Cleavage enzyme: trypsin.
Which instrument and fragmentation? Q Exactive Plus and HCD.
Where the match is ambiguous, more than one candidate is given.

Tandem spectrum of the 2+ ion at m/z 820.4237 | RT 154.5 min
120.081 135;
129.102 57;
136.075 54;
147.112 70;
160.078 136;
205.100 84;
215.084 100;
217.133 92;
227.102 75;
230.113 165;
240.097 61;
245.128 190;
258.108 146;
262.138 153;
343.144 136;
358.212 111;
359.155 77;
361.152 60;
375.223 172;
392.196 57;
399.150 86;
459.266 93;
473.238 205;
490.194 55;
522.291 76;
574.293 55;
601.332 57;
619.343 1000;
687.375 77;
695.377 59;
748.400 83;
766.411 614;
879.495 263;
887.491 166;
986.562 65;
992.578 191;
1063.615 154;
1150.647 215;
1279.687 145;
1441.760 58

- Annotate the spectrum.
  147.112 → y1 +K
262.138 → y2 +N[+0.9840]
375.223 → y3 +L
522.291 → y4 +F
619.343 → y5 +P
766.411 → y6 +F
879.495 → y7 +I
992.578 → y8 +L
1063.615 → y9 +A
1150.647 → y10 +S
1279.687 → y11 +E
361.152 → b3 +MTQ
490.194 → b4 +E
129.102 → y1-H2O
695.377 → y12-H2O 2+
215.084 → b2-H2O
343.144 → b3-H2O
205.100 → a2
217.133 → int(FP-CO)
230.113 → int(TQ)
240.097 → int(QE-H2O)
245.128 → int(FP)
258.108 → int(QE)
358.212 → int(IFP)
359.155 → int(TQE)
392.196 → int(FPF)
473.238 → int(PFLN[+0.9840])
120.081 → imm. F

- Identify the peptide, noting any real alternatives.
    MTQESALIFPFLN[+0.9840]K: 0.99

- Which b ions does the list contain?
  b3 and b4.

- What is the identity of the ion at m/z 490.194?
  What appears at m/z 490.194 is b4, namely the first 4 residues (MTQE), charge 1+.